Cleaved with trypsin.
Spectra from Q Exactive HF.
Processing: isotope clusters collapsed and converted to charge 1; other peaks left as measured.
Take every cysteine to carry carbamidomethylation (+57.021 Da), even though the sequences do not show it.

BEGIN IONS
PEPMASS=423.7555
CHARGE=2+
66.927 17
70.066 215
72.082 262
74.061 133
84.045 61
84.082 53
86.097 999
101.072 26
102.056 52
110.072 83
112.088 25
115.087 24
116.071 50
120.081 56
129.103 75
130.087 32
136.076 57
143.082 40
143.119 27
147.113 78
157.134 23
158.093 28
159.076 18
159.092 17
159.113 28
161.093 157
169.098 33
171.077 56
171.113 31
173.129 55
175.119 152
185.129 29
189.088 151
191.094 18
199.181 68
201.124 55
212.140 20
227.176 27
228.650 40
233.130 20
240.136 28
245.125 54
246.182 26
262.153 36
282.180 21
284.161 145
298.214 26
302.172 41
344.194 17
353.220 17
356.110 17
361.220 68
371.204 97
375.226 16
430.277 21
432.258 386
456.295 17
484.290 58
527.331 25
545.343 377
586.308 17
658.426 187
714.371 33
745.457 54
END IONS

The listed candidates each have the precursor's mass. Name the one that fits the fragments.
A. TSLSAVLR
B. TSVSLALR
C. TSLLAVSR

C - TSLLAVSR.

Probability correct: 99%
Peaks accounted for: Imm-L/I at 86.097; y4 at 432.258; y5 at 545.343; Imm-V at 72.082; y6 at 658.426; a2 at 161.093; y1 at 175.119; b2 at 189.088; b3-18 at 284.161; a1 at 74.061; y3 at 361.220; int(LL-28) at 199.181; b2-18 at 171.077; int(SL-28) at 173.129; int(SL) at 201.124; y2-17 at 245.125; y7 at 745.457; b3 at 302.172; y2 at 262.153; int(AV) at 171.113; int(LA) at 185.129; y1-17 at 158.093; int(LL) at 227.176; int(AV-28) at 143.119; int(LLA) at 298.214; Imm-R-17 at 112.088; y5-18 at 527.331; int(LA-28) at 157.134; y3-17 at 344.194